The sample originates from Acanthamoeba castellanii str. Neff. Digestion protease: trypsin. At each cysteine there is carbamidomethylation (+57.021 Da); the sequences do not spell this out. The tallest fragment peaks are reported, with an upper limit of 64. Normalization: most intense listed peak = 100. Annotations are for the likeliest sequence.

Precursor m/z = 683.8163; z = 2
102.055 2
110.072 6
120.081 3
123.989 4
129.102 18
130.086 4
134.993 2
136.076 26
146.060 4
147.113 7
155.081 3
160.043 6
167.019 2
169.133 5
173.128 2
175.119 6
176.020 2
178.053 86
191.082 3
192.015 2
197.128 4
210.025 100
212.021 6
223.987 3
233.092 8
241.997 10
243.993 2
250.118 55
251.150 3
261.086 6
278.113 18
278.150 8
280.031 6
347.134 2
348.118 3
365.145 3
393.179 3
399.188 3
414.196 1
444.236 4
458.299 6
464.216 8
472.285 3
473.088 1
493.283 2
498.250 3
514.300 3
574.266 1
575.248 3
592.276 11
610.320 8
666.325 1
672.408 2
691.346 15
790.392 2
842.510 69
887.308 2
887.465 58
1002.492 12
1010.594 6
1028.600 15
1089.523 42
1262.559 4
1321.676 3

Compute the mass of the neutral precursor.
The expression (m/z − 1.00728) × 2 evaluates to 1365.618 Da.

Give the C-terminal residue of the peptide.
That is lysine (K).

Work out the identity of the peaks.
y1 +K: 147.11
y2 +M: 278.15
y3 +D: 393.18
y4 +A: 464.22
y5 +Q: 592.28
y6 +V: 691.35
y8 +PV: 887.47
y8(2+): 444.24
y9 +D: 1002.49
y10 +S: 1089.52
b2 +NY: 278.11
b3 +S: 365.15
y1-18: 129.10
y1-17: 130.09
y5-18: 574.27
y5-17: 575.25
b2-17: 261.09
b3-18: 347.13
b3-17: 348.12
a2: 250.12
internal PV-28: 169.13
internal PV: 197.13
internal SDPV: 399.19
internal VQAD: 414.20
internal PVVQAD: 610.32
Y immonium: 136.08

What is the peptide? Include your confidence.
NYSDPVVQADMK, high, 99%

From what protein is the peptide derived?
Heat shock protein ssa1, putative (ACA1_374380, L8GGZ4), residues 77 to 88.

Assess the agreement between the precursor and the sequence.
Taking 683.8190 as the calculated m/z, the error equals -4.0 ppm.

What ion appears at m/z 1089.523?
The signal at m/z 1089.523 corresponds to y10, namely the last 10 residues (SDPVVQADMK), charge 1+.

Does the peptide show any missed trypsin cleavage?
The peptide contains none.